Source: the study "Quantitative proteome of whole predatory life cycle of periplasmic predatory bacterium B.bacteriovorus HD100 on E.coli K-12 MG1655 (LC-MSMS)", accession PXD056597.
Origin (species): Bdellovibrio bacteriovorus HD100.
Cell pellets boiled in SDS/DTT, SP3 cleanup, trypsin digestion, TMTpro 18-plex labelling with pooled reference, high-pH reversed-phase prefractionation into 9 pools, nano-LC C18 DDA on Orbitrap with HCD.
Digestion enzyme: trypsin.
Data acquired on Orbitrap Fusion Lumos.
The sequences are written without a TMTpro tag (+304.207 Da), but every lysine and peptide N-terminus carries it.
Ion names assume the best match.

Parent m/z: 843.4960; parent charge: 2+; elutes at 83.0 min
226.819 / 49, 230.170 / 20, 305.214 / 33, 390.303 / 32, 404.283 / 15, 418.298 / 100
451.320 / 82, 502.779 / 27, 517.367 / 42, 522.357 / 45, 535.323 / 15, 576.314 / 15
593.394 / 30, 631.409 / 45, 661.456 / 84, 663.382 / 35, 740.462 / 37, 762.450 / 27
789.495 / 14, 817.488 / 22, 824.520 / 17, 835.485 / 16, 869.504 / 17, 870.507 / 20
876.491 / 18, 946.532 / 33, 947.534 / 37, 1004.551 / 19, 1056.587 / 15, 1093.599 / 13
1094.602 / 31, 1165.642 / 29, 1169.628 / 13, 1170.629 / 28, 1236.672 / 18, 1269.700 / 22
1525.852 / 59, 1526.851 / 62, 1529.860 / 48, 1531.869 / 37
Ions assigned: 451.320 y1 +K; 522.357 y2 +A; 593.394 y3 +A; 740.462 y4 +F; 869.504 y5 +E; 1169.628 y7 +NW; 418.298 b1 +L; 517.367 b2 +V; 631.409 b3 +N; 817.488 b4 +W; 946.532 b5 +E; 1093.599 b6 +F; 576.314 y7-H2O++; 390.303 a1; 789.495 a4; 305.214 whole tag; 947.534 b5 isotope
Proposed sequence: LVNWEFAAK - 0.99
Precursor error: -1.4 ppm; Backbone bonds with an ion: 8 of 8; Organism: Bdellovibrio bacteriovorus; Measured neutral mass: 1684.977 Da; Residues whose order the peaks leave open: none
Likely also present: VMQVNQFAQLNQYPLK/3 at m/z 843.81, with 535.323 b2; 661.456 y3; 663.382 b3; 762.450 b4; 824.520 y4; 876.491 b5; 1004.551 b6